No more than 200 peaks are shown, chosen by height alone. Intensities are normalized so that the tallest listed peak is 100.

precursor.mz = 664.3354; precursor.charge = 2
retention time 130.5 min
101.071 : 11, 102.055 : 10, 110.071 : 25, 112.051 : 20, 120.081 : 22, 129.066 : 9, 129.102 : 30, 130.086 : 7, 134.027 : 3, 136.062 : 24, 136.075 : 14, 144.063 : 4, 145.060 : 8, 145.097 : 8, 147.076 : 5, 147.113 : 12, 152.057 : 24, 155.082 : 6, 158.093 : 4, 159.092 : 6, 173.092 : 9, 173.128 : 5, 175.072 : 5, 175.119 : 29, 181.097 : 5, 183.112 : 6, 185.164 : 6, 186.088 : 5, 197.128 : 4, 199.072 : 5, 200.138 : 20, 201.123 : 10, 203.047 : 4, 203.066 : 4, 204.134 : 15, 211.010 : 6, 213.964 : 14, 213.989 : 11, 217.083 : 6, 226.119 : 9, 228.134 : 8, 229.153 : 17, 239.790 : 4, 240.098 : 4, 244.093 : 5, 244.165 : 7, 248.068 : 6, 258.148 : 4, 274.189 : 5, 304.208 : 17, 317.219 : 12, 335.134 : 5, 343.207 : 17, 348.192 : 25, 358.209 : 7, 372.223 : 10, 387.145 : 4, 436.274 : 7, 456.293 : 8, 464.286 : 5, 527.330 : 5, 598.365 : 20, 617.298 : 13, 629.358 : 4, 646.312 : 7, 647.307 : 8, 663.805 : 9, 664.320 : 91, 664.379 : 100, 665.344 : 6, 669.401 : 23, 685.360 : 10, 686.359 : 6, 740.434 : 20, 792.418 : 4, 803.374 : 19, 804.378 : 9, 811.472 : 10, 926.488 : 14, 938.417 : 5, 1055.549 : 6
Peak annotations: 175.119 (y1) | 343.207 (y3) | 456.293 (y4) | 527.330 (y5) | 598.365 (y6) | 669.401 (y7) | 740.434 (y8) | 811.472 (y9) | 926.488 (y10) | 1055.549 (y11) | 129.066 (b2) | 186.088 (b3) | 101.071 (a2) | 158.093 (a3) | 102.055 (imm. E)
Top hit: GAGSEDAAAAALPAR [secure, 99%]
Modifications: none
Formula: C54H90N18O21
Calculated mass: 1326.6528 Da
Precursor mass error: +2.6 ppm
Explained intensity: 19%
Cleavages seen: 12 of 14
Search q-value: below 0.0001
Source protein: AP-3 complex subunit beta (AP3B2, F7IH39)
Species: Callithrix jacchus
Observed mass: 1326.656 Da

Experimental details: Organisms in this study: Callithrix jacchus and Mus musculus. Experimental condition: health: normal; time: adult; extract: postsynaptic density fraction. Proteins were digested with trypsin. The mass spectrometer used was Q Exactive HF-X, with HCD as the fragmentation method.